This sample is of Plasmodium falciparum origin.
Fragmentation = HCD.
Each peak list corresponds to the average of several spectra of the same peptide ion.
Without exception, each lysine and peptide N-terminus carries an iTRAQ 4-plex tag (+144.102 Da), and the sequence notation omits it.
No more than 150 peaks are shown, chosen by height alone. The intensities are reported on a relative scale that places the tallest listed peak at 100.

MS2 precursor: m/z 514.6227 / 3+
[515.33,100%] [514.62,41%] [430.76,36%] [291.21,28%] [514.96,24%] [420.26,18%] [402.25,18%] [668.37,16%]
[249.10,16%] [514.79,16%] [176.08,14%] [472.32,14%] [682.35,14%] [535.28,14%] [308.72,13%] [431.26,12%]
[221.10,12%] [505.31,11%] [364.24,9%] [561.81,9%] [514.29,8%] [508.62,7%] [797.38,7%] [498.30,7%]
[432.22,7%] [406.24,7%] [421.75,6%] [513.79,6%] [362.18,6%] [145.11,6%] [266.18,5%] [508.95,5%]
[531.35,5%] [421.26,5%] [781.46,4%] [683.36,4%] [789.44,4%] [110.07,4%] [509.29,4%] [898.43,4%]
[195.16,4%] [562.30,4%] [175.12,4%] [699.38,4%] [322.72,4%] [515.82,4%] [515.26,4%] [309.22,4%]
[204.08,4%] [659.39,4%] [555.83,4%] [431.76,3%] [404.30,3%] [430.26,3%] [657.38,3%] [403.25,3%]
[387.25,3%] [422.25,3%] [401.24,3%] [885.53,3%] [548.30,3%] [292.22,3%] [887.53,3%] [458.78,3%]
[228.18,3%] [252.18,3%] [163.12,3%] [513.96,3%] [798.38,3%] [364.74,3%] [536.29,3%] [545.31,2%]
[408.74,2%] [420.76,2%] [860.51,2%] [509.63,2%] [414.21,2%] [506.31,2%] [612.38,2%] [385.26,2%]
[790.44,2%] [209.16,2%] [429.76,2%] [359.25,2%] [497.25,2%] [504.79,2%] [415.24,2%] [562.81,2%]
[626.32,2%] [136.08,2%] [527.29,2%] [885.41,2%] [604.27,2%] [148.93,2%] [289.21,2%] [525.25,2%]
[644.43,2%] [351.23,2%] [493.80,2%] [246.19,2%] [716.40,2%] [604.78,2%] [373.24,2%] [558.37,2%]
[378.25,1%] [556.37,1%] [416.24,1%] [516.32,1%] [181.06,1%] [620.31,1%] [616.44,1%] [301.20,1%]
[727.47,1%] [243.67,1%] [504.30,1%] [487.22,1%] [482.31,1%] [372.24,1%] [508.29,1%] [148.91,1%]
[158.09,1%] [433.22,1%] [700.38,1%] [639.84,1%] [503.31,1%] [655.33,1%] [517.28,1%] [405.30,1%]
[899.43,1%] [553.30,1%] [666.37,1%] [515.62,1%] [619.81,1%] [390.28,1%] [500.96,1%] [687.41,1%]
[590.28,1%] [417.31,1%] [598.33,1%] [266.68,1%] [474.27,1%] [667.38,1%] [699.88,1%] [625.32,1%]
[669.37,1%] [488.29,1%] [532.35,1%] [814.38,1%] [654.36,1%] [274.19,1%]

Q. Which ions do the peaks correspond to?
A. y1 +K 291.21, y2 +E 420.26, y3 +D 535.28, y4 +F 682.35, y5 +D 797.38, y6 +T 898.43, b1 +K 417.31, b1++ 209.16, b2 +N 531.35, b2++ 266.18, b3 +L 644.43, b3++ 322.72, b4++ +T 373.24, b5 +D 860.51, b5++ 430.76, b6++ +F 504.30, b7++ +D 561.81, b8++ +E 626.32, y1-NH3 274.19, y2-H2O 402.25, y3-H2O 517.28, y7-H2O++ 497.25, b4-H2O 727.47, b4-H2O++ 364.24, b5-H2O++ 421.75, a3 616.44, precursor-H2O+++ 508.62, precursor+++ 514.62, tag ion 145.11, b2++ 13C 266.68, y1 13C 292.22, b4-H2O++ 13C 364.74, y2-H2O 13C 403.25, y2 13C 421.26, b5-H2O++ 13C 422.25, b5++ 13C 431.26, b5++ 13C2 431.76, precursor-H2O+++ 13C 508.95, precursor-H2O+++ 13C2 509.29, precursor-H2O+++ 13C3 509.63, precursor+++ 13C 514.96, b2 13C 532.35, y3 13C 536.29, b7++ 13C 562.30, b7++ 13C2 562.81, y4 13C 683.36, y5 13C 798.38, y6 13C 899.43

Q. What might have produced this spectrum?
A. KNLTDFDEK
Posterior probability: 0.99

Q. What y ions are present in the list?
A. y1, y2, y3, y4, y5 and y6.

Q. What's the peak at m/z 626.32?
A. m/z 626.32 is identified as b8++, representing the first 8 residues (KNLTDFDE), charge 2+.

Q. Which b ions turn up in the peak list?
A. b1, b2, b3, b4, b5, b6, b7 and b8.